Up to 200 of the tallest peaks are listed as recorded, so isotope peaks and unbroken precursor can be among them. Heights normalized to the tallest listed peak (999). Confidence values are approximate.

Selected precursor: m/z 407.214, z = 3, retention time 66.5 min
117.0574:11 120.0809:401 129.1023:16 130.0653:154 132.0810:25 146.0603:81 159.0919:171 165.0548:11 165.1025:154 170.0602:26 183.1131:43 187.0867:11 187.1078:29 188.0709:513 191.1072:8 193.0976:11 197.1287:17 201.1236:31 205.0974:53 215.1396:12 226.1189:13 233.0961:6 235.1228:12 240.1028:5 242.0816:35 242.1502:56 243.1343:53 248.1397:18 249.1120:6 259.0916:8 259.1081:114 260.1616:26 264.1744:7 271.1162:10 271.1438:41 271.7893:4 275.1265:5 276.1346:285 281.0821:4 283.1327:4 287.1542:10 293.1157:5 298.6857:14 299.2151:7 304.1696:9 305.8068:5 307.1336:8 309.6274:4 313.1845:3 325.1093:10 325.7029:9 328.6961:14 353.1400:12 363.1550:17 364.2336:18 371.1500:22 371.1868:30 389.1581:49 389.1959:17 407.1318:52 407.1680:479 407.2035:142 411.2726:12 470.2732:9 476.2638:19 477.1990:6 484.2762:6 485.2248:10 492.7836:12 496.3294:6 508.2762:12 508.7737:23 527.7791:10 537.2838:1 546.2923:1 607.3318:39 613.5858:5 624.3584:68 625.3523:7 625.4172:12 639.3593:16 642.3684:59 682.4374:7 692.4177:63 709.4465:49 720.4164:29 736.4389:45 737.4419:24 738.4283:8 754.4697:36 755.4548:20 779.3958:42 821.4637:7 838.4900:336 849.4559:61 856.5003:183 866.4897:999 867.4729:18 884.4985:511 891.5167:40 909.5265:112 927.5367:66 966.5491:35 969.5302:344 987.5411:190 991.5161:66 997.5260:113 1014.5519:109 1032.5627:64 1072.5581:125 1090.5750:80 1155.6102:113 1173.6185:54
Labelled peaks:
- W immonium, 159.0919
- y1-H2O, 187.0867
- a2, 201.1236
- y1, 205.0974
- b4-NH3(2+), 235.1228
- b8(2+), 508.2762
- y8-NH3(2+), 537.2838
- b5-H2O, 624.3584
- b5, 642.3684
- b6-NH3, 738.4283
- b6, 755.4548
- a7, 856.5003
- b7-H2O, 866.4897
- b7-NH3, 867.4729
- b7, 884.4985
- y7, 991.5161
- b8-H2O, 997.5260
- y8, 1090.5750
Top hit: EVTRRIEMW, 99%
Mods: none | Chemical formula: C53H86N16O15S | Bond coverage: 6 of 8 | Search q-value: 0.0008 | Protein's organism: Homo sapiens | Stretches of unproven order: T3-R5

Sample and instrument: Species sampled: Homo sapiens. Frozen tumour tissue was homogenised and lysed in CHAPS. MHC I complexes were immunoprecipitated with W6/32, eluted with acid and peptides desalted on C18 stage tips. Runs used a nanoLC Aurora 25 cm C18 column with a 106 min gradient on an Orbitrap Ascend in DDA mode. Measurement was carried out with no protease digestion. What were the spectra measured on? Orbitrap Ascend.